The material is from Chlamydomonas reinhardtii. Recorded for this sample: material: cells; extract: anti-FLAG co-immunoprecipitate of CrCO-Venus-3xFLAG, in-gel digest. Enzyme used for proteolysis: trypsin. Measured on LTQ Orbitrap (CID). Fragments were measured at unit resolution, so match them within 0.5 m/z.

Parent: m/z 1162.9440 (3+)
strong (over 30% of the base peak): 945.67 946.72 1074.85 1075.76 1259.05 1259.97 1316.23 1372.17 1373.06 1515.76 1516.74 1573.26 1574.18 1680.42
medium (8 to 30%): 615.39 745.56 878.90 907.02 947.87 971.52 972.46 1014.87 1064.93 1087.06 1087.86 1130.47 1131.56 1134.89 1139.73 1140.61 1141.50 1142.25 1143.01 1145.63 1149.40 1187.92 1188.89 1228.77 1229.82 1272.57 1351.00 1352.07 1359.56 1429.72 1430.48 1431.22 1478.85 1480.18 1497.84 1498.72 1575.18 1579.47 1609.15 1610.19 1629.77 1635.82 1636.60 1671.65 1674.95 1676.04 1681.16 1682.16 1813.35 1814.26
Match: KTIN(+0.98)GDDLLWAMTTLGFEEYLEPLKLYLAK, probability 40%
Neutral mass: 3485.810 Da
Peak assignments:
745.56 b7
878.90 y14²⁺
907.02 y15²⁺
945.67 y8
946.72 y8+i
971.52 b9
1064.93 y18²⁺
1074.85 y9
1130.47 y19²⁺
1139.73 b10-H2O
1140.61 b10-H2O+i
1187.92 y10
1188.89 y10+i
1228.77 b11
1229.82 b11+i
1259.05 y21²⁺
1351.00 y11
1352.07 y11+i
1372.17 y23²⁺
1429.72 y24²⁺
1480.18 y12
1515.76 y26²⁺
1573.26 y27²⁺
1609.15 y13
1610.19 y13+i
1629.77 y28²⁺
1635.82 b28²⁺
1674.95 b15
1676.04 b15+i